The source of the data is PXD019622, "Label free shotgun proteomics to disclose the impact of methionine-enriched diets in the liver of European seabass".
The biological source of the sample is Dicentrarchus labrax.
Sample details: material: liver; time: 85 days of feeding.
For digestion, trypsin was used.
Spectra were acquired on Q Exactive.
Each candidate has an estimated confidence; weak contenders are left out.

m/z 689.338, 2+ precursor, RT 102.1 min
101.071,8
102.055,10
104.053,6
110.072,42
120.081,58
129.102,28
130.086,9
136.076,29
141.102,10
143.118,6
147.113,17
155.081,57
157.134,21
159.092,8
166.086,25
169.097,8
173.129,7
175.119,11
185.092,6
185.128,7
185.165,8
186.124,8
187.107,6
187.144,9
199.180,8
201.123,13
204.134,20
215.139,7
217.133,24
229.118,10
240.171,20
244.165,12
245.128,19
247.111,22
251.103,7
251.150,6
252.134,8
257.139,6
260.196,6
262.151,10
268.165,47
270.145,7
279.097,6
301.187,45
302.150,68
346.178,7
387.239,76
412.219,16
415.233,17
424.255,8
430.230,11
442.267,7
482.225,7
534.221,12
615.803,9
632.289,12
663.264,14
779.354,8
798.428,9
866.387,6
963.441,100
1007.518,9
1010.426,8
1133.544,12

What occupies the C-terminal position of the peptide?
Lysine, symbol K.

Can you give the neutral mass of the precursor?
A neutral mass of 1376.661 Da follows from (m/z − 1.00728) × 2.

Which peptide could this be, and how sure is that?
FPGLPSFSDEPGK [0.99]

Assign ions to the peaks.
102.06: E immonium; 120.08: F immonium; 129.10: y1-H2O; 130.09: y1-NH3; 147.11: y1; 155.08: int. PG; 185.09: int. PS; 186.12: y2-H2O; 187.11: y2-NH3; 204.13: y2; 217.13: a2; 245.13: b2; 268.17: int. PGL; 301.19: y3; 302.15: b3; 387.24: a4; 412.22: y4-H2O; 415.23: b4; 430.23: y4; 482.23: y9^2; 534.22: int. PSFSD; 615.80: y12^2; 632.29: y6; 663.26: int. PSFSDE; 779.35: y7; 866.39: y8; 963.44: y9; 1133.54: y11

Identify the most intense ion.
The signal at m/z 963.441 is annotated y9: the last 9 residues (PSFSDEPGK), charge 1+.

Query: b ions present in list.
b2, b3 and b4.

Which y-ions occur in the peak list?
y1, y2, y3, y4, y6, y7, y8, y9, y11 and y12.

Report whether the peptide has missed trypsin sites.
None were missed.